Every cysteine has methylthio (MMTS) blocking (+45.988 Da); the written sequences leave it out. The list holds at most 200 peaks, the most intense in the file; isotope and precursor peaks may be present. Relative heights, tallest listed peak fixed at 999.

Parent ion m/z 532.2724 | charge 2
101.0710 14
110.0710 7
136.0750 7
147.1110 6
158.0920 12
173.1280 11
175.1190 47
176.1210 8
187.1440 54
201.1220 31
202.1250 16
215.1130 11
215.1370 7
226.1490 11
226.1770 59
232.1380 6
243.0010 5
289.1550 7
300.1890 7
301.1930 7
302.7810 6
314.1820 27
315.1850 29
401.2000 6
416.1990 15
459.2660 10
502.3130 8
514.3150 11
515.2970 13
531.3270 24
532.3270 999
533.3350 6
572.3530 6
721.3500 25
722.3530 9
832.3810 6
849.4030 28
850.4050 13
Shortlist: {"TLQCLNAVR": "confident, 99%"}
Modifications: only the fixed ones | Monoisotopic mass: 1062.5314 Da | Mass error: -1.1 ppm | Explained intensity: 15% | Bonds covered: 5 of 8 | Source protein: Nucleoporin NUP188 (NUP188, Q5SRE5) | Taxon: Homo sapiens | Precursor neutral mass: 1062.530 Da | Residues whose order the peaks leave open: T1-L2, N6-V8
Assignments: 101.0710 imm Q, 158.0920 y1-NH3, 175.1190 y1, 176.1210 y1 isotope, 187.1440 a2, 215.1370 b2, 459.2660 y4, 572.3530 y5, 721.3500 y6, 722.3530 y6 isotope, 832.3810 y7-NH3, 849.4030 y7, 850.4050 y7 isotope

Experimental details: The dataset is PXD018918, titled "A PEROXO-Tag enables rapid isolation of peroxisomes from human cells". Taxon: Homo sapiens. The sample: strain: HEK293T; material: whole-cell lysate; extract: none (whole-cell digest); pool: Control-PEROXO and HA-PEROXO cells combined, high pH fractionated. The proteins had been digested by trypsin. Data acquired on Q Exactive HF-X.